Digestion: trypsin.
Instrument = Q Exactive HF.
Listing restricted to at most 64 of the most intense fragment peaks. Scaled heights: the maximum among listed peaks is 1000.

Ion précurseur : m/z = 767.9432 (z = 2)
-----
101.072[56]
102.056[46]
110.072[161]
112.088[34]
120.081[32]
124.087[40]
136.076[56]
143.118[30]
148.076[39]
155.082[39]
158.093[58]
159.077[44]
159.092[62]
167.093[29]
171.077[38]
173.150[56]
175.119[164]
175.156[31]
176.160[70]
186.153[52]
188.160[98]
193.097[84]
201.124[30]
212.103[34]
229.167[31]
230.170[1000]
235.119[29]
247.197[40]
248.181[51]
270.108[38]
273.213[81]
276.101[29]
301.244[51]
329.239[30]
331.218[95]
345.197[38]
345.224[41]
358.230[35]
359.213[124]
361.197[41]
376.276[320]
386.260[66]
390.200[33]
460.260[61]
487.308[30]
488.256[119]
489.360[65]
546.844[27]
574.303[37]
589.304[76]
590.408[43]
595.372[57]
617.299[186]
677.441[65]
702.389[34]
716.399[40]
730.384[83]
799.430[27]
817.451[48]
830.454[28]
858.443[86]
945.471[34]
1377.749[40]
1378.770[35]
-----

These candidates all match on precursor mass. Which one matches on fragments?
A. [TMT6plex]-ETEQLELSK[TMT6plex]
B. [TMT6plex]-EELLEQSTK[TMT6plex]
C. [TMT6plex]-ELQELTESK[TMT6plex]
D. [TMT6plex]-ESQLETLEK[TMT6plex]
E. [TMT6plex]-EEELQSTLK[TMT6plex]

The answer is E.

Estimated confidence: 99%
Annotated peaks:
376.276	y1
489.360	y2
590.408	y3
677.441	y4
359.213	b1
488.256	b2
617.299	b3
730.384	b4
858.443	b5
945.471	b6
331.218	a1
460.260	a2
589.304	a3
702.389	a4
101.072	immonium Q
102.056	immonium E
230.170	whole tag